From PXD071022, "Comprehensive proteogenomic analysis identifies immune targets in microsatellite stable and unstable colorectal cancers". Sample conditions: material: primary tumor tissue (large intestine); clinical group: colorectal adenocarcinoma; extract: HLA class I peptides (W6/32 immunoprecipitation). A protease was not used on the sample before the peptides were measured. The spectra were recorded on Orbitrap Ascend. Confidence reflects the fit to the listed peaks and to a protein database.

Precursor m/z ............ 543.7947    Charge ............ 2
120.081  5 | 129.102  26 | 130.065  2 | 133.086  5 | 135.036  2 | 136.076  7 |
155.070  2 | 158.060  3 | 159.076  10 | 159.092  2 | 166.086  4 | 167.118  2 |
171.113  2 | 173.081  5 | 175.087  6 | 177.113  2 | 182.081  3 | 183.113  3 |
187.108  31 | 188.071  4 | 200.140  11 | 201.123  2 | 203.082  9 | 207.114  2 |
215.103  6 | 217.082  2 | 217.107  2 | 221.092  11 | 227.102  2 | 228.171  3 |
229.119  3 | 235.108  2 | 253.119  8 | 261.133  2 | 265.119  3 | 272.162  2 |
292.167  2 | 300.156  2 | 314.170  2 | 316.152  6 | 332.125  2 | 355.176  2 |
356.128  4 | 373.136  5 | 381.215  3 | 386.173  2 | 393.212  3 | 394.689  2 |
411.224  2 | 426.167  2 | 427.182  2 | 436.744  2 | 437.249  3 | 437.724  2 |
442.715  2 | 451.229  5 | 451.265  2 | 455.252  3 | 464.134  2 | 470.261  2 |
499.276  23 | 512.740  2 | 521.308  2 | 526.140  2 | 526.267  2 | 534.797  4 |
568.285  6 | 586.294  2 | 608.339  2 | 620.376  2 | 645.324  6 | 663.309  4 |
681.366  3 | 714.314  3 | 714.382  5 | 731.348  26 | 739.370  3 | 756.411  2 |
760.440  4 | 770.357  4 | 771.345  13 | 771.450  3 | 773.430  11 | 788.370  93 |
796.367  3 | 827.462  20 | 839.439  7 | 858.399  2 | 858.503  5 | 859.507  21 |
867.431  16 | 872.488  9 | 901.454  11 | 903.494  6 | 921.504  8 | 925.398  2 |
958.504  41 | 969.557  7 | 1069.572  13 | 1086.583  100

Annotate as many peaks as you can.
166.09 [y1 +F]; 253.12 [y2 +S]; 381.22 [y3 +K]; 645.32 [y5 +TY]; 872.49 [y7 +VK]; 436.74 [y7++]; 215.10 [b2 +DV]; 314.17 [b3 +V]; 272.16 [b5++ +KT]; 921.50 [b8 +YKS]; 235.11 [y2-H2O]; 526.27 [y4-H2O]; 903.49 [b8-H2O]; 187.11 [a2]; 1086.58 [precursor]; 120.08 [imm. F]; 136.08 [imm. Y]

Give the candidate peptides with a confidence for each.
1. DVVKTYKSF [0.99]

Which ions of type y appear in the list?
y1, y2, y3, y5 and y7.

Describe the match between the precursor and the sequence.
Against the calculated m/z of 543.7951, the error is -0.8 ppm.

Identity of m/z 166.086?
m/z 166.086 is due to y1, that is, the last residue (F), charge 1+.

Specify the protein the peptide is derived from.
6-phosphofructo-2-kinase/fructose-2,6-bisphosphatase 4 (PFKFB4, Q16877), residues 81 to 89.